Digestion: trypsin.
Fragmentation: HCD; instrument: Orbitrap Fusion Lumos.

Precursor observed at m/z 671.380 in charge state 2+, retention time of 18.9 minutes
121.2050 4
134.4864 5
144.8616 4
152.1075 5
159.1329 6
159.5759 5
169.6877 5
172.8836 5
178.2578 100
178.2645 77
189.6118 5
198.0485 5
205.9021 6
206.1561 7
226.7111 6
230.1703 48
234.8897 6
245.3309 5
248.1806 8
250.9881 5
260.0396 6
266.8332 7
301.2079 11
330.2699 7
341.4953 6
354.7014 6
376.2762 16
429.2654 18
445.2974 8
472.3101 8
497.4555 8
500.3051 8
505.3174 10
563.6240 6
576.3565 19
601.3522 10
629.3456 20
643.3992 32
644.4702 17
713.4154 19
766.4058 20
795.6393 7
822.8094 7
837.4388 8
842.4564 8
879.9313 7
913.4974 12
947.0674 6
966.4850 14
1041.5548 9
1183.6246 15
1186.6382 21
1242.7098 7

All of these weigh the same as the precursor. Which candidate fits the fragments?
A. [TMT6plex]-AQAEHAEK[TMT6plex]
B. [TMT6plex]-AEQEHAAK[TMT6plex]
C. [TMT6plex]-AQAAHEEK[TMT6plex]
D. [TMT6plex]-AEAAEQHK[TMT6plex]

Chosen: A ([TMT6plex]-AQAEHAEK[TMT6plex]). Looking at matched b and y ions, we get 14 for A, 4 for B, 11 for C and 4 for D.

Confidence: firm
Explained peaks:
intact tag	230.1703
b1+	301.2079
y1+	376.2762
b2+	429.2654
a3+	472.3101
b3+	500.3051
y2+	505.3174
y3+	576.3565
a4+	601.3522
b4+	629.3456
y4+	713.4154
b5+	766.4058
b6+	837.4388
y5+	842.4564
y6+	913.4974
b7+	966.4850
y7+	1041.5548